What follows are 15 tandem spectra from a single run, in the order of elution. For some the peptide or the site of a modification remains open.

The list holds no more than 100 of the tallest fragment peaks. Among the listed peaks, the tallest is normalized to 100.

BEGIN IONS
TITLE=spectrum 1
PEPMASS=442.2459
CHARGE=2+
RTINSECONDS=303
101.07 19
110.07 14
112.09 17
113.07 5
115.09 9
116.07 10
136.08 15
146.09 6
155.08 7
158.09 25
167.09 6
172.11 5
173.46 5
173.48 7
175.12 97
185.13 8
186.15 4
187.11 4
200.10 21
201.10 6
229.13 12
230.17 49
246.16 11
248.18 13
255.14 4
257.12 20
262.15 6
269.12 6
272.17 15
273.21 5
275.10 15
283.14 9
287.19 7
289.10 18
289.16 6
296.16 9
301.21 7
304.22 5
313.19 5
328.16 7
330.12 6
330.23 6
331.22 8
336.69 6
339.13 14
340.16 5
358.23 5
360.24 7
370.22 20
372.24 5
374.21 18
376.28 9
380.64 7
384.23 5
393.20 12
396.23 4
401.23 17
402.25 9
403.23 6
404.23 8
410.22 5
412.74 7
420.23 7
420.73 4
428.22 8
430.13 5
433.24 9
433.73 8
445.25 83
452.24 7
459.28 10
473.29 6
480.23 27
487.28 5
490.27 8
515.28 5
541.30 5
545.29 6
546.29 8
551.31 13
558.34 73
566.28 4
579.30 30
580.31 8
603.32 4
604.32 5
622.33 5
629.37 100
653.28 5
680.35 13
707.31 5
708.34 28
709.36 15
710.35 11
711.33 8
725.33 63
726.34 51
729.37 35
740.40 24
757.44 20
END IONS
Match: no peptide assigned
Observed mass: 882.477 Da

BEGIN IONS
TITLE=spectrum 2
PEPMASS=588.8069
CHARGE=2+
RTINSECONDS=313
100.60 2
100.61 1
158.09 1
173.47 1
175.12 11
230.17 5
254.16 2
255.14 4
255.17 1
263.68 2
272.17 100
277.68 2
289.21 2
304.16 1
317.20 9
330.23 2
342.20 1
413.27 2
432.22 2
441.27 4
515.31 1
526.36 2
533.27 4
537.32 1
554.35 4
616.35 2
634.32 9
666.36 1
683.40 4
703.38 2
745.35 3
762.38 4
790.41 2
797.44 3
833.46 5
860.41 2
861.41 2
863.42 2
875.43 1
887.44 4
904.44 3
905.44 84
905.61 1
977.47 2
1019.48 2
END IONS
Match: [TMT6plex]-SPTTSSDPR (confidence 0.90)
Modified residues: a TMT 6/10/11-plex tag on the N-terminus | Precursor mass error: +0.6 ppm | Matched intensity: 77% | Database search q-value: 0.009 | Taxon: Chlamydomonas reinhardtii | Observed mass: 1175.599 Da
Ion assignments: 158.09 (y1-NH3), 175.12 (y1), 230.17 (whole tag), 254.16 (y2-H2O), 255.14 (y2-NH3), 272.17 (y2), 289.21 (a1), 317.20 (b1), 515.31 (b3), 616.35 (b4), 703.38 (b5), 745.35 (y7-H2O), 790.41 (b6), 860.41 (y8), 887.44 (b7-H2O), 905.44 (b7)

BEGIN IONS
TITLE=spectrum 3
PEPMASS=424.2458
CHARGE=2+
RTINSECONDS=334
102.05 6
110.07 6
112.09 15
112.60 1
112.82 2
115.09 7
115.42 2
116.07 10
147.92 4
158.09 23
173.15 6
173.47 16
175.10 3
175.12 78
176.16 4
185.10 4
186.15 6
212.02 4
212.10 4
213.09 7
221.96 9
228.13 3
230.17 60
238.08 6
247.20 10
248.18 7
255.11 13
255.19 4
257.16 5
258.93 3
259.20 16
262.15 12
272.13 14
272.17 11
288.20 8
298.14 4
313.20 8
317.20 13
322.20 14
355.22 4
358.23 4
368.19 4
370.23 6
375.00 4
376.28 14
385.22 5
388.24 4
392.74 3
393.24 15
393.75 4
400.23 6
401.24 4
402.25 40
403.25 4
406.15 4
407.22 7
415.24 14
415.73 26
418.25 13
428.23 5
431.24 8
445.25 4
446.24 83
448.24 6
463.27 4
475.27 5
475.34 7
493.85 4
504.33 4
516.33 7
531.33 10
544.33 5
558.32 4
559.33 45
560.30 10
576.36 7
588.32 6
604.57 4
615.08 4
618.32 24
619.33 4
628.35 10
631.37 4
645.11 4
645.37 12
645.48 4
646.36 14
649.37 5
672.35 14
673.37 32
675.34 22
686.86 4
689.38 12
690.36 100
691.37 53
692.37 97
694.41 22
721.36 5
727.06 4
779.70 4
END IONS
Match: not identified
Observed mass: 846.477 Da

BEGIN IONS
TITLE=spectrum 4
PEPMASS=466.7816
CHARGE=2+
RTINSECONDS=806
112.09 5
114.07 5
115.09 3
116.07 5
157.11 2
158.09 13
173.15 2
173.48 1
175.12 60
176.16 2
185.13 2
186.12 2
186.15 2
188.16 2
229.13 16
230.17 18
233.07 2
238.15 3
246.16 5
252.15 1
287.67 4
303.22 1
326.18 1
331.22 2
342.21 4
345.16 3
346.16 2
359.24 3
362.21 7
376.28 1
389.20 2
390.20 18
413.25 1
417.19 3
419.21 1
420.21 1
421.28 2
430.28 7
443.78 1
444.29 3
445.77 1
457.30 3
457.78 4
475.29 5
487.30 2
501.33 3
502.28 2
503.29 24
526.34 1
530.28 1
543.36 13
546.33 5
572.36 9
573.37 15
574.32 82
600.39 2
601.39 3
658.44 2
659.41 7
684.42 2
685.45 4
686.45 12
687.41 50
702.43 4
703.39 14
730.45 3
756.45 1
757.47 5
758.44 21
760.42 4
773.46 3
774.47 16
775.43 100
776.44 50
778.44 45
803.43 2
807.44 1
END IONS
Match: [TMT6plex]-MAAALAR (confidence 0.70)
Observed mass: 931.549 Da
Ion assignments: 112.09 (immonium R-NH3), 157.11 (y1-H2O), 158.09 (y1-NH3), 175.12 (y1), 185.13 (int. AL), 229.13 (y2-NH3), 230.17 (whole tag), 246.16 (y2), 342.21 (y3-NH3), 359.24 (y3), 413.25 (y4-NH3), 430.28 (y4), 457.78 (prec-H2O^2), 475.29 (a3), 503.29 (b3), 546.33 (a4), 574.32 (b4), 659.41 (a5), 687.41 (b5), 730.45 (a6), 758.44 (b6)

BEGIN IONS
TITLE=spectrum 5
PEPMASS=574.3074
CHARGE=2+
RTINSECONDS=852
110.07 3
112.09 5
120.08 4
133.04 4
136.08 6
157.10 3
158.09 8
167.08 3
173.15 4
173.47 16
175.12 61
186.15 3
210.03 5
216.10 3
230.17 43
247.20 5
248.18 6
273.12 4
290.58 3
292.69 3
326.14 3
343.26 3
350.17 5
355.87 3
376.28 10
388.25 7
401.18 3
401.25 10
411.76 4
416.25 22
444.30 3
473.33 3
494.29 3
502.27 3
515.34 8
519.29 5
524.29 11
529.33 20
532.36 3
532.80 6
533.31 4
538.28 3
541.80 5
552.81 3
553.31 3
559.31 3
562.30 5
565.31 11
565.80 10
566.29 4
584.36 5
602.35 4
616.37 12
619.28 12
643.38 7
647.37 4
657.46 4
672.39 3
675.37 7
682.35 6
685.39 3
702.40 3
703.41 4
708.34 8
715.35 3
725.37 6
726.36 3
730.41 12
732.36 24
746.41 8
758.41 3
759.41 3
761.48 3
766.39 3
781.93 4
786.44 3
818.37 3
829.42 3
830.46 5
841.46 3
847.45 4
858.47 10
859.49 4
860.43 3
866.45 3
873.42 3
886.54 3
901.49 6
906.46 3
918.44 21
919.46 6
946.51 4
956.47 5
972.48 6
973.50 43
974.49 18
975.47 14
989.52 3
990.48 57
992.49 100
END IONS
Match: [TMT6plex]-WLSNQDR (confidence 0.75)
Observed mass: 1146.600 Da
Ion assignments: 112.09 (immonium R-NH3), 158.09 (y1-NH3), 175.12 (y1), 230.17 (whole tag), 273.12 (y2-NH3), 388.25 (a1), 401.18 (y3-NH3), 416.25 (b1), 529.33 (b2), 616.37 (b3), 619.28 (y5), 730.41 (b4), 732.36 (y6), 858.47 (b5), 956.47 (b6-NH3), 973.50 (b6)

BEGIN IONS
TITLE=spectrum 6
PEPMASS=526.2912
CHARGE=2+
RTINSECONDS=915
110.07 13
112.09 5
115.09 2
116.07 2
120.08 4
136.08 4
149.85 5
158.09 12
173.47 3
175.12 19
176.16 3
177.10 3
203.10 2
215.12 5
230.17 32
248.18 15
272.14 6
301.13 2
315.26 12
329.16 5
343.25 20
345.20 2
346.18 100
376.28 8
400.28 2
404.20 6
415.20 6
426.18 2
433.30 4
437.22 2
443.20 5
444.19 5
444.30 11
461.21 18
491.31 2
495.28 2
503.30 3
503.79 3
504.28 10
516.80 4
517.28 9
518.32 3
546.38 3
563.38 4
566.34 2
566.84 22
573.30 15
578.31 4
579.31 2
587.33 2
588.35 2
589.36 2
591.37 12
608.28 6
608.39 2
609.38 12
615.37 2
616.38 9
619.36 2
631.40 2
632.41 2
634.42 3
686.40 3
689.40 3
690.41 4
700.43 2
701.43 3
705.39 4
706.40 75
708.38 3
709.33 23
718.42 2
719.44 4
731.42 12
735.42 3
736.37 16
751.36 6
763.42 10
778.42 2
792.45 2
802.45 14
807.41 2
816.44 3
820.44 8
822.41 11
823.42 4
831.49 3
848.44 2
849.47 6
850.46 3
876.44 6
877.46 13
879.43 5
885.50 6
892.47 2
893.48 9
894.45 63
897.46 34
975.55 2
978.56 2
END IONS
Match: unidentified
Observed mass: 1050.568 Da

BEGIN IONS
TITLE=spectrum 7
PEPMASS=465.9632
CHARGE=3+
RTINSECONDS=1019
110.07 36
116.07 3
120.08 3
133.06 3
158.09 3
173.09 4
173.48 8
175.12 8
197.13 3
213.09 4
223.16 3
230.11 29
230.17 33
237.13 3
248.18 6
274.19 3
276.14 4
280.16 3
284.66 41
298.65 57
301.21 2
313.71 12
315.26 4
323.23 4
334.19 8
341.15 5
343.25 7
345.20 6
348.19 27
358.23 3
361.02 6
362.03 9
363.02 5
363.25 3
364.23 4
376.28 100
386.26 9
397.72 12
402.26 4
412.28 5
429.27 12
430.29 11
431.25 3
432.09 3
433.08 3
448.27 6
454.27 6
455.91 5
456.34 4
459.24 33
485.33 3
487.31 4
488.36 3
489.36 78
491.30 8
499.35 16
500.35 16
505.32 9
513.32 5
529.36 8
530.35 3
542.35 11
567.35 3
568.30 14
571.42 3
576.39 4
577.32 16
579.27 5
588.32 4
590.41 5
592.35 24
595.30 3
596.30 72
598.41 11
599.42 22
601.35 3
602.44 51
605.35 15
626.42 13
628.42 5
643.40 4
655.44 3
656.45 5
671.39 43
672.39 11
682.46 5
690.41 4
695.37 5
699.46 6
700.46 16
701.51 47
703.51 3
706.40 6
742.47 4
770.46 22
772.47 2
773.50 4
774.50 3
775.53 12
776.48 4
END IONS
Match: [TMT6plex]-DNHVVLLK[TMT6plex] (confidence 0.95)
Modified residues: a TMT 6/10/11-plex tag on the N-terminus and a TMT 6/10/11-plex tag on K8 | Precursor mass error: +1.9 ppm | Matched intensity: 48% | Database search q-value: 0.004 | Taxon: Chlamydomonas reinhardtii | Observed mass: 1394.868 Da
Ion assignments: 110.07 (immonium H), 230.17 (whole tag), 237.13 (int. HV), 298.65 (b3^2), 345.20 (b1), 348.19 (b4^2), 376.28 (y1), 397.72 (b5^2), 431.25 (a2), 454.27 (b6^2), 459.24 (b2), 489.36 (y2), 568.30 (a3), 579.27 (b3-NH3), 596.30 (b3), 602.44 (y3), 695.37 (b4), 701.51 (y4)

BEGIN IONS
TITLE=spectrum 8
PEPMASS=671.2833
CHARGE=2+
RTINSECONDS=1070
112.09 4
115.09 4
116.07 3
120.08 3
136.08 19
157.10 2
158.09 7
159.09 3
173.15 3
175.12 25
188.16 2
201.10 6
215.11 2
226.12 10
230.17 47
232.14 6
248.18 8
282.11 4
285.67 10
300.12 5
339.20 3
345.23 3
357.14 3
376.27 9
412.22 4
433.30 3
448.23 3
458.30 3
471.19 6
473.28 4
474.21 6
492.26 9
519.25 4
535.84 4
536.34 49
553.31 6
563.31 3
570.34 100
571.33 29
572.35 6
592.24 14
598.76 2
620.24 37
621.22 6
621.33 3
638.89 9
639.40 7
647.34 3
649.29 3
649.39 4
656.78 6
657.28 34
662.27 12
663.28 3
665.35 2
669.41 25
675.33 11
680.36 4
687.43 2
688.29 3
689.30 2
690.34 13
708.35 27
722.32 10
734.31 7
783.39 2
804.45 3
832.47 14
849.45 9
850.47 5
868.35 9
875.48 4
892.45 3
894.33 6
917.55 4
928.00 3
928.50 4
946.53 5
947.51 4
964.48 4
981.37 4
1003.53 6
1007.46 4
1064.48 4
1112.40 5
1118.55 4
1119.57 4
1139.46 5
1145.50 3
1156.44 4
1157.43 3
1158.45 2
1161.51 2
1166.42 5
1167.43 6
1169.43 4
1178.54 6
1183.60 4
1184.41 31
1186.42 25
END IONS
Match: unidentified
Observed mass: 1340.552 Da

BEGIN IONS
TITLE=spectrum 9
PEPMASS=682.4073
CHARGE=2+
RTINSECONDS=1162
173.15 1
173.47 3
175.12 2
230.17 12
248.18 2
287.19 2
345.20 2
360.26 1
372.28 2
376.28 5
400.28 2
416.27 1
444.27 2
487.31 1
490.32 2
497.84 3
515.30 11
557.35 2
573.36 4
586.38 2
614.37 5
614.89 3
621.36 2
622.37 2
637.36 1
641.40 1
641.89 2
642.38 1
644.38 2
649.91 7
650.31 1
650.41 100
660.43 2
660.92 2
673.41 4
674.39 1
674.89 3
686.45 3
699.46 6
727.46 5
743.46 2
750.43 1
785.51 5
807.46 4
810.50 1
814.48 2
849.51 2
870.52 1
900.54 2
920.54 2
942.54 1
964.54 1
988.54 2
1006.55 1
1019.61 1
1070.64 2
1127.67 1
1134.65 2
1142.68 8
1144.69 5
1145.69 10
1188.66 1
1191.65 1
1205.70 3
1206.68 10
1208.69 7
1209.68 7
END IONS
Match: not identified
Observed mass: 1362.800 Da

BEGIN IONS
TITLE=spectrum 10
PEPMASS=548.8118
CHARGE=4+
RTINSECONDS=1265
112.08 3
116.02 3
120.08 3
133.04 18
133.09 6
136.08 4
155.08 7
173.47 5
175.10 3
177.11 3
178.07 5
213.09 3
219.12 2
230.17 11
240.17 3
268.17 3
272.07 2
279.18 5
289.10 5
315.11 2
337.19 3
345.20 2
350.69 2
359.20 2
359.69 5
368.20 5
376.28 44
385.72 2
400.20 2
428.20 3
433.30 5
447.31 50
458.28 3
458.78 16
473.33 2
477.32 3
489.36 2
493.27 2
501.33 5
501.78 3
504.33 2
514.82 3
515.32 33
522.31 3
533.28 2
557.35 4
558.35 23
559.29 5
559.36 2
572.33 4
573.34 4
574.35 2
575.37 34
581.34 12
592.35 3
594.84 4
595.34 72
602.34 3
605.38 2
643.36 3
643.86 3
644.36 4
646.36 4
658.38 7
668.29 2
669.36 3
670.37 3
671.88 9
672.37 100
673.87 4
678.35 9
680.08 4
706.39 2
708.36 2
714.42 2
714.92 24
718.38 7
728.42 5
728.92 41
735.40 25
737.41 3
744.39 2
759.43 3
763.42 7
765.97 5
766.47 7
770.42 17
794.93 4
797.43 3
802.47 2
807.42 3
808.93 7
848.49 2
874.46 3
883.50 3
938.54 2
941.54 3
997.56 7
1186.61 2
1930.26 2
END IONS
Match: unknown
Observed mass: 2191.218 Da

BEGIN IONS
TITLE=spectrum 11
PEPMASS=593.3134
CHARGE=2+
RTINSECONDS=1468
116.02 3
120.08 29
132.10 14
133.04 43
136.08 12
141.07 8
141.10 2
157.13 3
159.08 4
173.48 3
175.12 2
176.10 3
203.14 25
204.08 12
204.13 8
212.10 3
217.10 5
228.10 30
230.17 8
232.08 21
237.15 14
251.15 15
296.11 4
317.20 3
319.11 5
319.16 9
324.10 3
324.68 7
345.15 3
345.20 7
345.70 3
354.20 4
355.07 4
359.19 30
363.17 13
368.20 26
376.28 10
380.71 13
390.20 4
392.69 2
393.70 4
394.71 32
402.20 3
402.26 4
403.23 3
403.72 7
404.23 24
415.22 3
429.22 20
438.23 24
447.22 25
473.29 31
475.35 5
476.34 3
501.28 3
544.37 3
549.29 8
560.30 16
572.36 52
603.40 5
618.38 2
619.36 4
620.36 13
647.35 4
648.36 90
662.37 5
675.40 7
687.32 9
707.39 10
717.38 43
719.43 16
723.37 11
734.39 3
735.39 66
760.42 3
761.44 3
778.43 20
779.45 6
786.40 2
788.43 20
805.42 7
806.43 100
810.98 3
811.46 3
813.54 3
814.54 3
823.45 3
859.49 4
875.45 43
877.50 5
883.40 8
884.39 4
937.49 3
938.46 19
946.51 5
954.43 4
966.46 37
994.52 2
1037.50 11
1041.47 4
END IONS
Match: not identified
Observed mass: 1184.612 Da

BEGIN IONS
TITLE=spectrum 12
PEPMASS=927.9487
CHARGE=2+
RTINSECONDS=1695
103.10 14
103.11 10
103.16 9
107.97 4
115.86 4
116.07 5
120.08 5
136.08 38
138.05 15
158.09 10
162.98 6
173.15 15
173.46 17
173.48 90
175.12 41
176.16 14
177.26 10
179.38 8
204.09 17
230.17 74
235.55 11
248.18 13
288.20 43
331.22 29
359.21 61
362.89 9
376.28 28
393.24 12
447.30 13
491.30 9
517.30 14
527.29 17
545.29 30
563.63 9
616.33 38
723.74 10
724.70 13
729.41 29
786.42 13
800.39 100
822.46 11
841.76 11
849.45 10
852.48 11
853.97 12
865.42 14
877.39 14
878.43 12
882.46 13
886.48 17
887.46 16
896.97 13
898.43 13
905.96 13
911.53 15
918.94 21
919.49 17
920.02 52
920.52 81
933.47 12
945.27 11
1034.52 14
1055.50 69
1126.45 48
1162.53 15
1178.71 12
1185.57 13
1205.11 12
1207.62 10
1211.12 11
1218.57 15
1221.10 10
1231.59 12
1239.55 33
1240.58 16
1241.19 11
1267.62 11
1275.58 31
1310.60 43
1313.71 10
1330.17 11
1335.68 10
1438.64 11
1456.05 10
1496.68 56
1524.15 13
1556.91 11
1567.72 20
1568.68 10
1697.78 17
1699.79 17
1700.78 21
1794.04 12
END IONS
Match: unknown
Observed mass: 1853.883 Da

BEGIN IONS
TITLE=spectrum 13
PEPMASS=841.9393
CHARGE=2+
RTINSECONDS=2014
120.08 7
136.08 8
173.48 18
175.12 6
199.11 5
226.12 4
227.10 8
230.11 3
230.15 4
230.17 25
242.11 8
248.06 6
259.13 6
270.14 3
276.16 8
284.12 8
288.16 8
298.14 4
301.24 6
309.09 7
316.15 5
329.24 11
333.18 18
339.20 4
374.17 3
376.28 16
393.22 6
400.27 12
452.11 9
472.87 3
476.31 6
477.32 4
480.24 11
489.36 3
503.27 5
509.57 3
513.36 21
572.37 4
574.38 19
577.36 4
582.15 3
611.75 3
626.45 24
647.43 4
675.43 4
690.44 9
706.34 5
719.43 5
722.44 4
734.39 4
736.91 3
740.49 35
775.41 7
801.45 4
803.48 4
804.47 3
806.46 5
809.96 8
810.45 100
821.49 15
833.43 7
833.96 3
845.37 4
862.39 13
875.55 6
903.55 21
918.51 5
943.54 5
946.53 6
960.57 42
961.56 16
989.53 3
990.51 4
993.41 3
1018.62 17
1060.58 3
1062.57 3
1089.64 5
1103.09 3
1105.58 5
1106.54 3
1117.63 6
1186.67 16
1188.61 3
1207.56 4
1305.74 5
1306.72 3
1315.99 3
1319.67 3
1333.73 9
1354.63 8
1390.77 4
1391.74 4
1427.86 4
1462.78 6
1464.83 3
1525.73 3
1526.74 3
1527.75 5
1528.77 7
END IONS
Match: [TMT6plex]-VFTLMPPC[Carbamidomethyl]DAFR (confidence 0.75)
Observed mass: 1681.864 Da
Ion assignments: 120.08 (immonium F), 175.12 (y1), 230.17 (whole tag), 301.24 (a1), 329.24 (b1), 374.17 (y6-H2O^2), 393.22 (y3), 476.31 (b2), 690.44 (b4), 862.39 (y7), 1207.56 (y10), 1354.63 (y11)

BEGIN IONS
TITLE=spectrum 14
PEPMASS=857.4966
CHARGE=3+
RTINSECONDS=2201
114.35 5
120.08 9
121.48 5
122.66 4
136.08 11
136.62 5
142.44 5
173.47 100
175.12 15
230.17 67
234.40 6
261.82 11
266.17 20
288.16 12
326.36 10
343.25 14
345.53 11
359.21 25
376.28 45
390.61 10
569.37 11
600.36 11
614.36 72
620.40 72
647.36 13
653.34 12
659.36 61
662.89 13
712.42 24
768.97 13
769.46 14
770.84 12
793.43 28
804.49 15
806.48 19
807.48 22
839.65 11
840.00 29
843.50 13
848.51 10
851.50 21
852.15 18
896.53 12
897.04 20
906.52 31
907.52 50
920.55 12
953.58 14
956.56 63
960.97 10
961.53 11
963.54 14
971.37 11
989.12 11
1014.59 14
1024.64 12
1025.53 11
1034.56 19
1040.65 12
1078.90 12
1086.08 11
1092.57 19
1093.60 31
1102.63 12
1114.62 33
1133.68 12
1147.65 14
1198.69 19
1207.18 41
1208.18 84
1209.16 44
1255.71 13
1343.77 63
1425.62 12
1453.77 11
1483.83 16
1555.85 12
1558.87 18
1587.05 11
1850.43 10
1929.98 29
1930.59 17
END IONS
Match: [TMT6plex]-LGGSDGPGK[TMT6plex]PVLAALLAAYGER (confidence 0.90)
Modified residues: a TMT 6/10/11-plex tag on the N-terminus and a TMT 6/10/11-plex tag on K9 | Precursor mass error: +1.8 ppm | Matched intensity: 33% | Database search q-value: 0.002 | Taxon: Chlamydomonas reinhardtii | Observed mass: 2569.468 Da
Ion assignments: 136.08 (immonium Y), 175.12 (y1), 230.17 (whole tag), 343.25 (b1), 614.36 (b9^2), 659.36 (b5), 662.89 (b10^2), 712.42 (b11^2), 768.97 (b12^2), 804.49 (b13^2), 840.00 (b14^2), 851.50 (prec-H2O^3), 896.53 (b15^2), 956.56 (y17^2), 963.54 (y9), 1034.56 (y10), 1114.62 (y21^2), 1147.65 (y11), 1198.69 (b21^2), 1343.77 (y13)

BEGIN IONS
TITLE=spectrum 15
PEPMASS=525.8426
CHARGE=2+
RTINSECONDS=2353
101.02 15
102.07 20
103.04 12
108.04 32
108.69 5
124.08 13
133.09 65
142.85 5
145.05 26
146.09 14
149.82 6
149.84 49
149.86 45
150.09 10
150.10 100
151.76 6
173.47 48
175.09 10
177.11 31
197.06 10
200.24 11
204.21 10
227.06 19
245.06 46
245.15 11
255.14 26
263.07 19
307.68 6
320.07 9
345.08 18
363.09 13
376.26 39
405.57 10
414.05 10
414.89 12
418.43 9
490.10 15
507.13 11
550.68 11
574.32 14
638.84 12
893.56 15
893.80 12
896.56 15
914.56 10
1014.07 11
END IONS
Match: no confident match
Observed mass: 1049.671 Da

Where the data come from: organism=Chlamydomonas reinhardtii. Cells grown in TAP or nitrogen-free TAP under continuous light at 25 °C; extracellular vesicles isolated from culture medium and proteins analysed by LC-MS/MS on an Orbitrap Fusion. Experimental condition: material: extracellular vesicles from culture medium. The digesting enzyme was trypsin. The measurements used Orbitrap Fusion as the mass spectrometer and HCD for fragmentation.